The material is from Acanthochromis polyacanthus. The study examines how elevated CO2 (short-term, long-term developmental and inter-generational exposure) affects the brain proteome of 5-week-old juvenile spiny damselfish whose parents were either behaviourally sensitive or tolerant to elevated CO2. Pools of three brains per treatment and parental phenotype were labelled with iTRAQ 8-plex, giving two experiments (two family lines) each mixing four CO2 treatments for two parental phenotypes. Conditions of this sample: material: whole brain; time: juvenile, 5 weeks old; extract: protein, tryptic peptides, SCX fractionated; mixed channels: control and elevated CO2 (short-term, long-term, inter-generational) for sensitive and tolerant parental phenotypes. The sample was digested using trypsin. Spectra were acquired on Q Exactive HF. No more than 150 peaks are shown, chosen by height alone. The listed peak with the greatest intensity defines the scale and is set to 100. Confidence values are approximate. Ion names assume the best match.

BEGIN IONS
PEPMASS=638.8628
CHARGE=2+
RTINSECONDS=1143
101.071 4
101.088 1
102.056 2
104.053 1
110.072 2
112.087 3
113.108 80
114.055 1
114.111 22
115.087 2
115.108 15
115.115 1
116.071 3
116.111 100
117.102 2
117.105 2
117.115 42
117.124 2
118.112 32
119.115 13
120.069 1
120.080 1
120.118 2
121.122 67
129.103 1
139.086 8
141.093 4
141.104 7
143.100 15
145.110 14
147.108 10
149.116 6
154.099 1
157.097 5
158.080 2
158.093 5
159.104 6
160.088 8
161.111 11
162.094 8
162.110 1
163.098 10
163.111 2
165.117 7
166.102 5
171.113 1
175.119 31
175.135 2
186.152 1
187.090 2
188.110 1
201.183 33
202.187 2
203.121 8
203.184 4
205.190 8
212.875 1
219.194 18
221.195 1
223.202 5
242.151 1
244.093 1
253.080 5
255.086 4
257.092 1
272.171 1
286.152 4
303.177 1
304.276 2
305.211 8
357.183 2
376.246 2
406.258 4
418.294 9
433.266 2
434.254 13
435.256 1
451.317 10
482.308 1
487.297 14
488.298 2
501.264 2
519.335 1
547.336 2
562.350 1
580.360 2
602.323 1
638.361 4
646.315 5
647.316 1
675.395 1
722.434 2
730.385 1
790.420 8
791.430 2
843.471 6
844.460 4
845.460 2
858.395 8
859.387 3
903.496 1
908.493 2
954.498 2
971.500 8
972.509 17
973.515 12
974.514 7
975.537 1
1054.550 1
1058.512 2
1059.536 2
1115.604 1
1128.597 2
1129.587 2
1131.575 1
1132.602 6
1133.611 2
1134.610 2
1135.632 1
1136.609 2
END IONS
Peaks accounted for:
ion	m/z
y1	175.119
y2	303.177
y4	487.297
y5	602.323
y6	730.385
y7	843.471
b1	434.254
b2	547.336
b3	675.395
b4	790.420
b5	903.496
y1-NH3	158.093
y2-NH3	286.152
y3-NH3	357.183
a1	406.258
a2	519.335
imm(Q)	101.071
imm(E)	102.056
imm(R-NH3)	112.087
whole tag	305.211
tag reporter	113.108
tag reporter	114.111
tag reporter	115.108
tag reporter	115.115
tag reporter	116.111
tag reporter	117.102
tag reporter	117.105
tag reporter	117.115
tag reporter	118.112
tag reporter	119.115
tag reporter	120.118
tag reporter	121.122
b1 13C	435.256
y4 13C	488.298
b4 13C	791.430
Proposed peptides:
* (itraq8)-ELQDIAQR, probability 99%
Formula: C47[13C]7H93N16[15N]O18 | Calculated monoisotopic mass: 1275.7090 Da | Precursor error: +1.6 ppm | Bond coverage: 7 of 7 | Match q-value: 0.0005 | From protein: Fructose-bisphosphate aldolase (A0A3Q1ERN4) | Protein's organism: Acanthochromis polyacanthus | Neutral mass: 1275.711 Da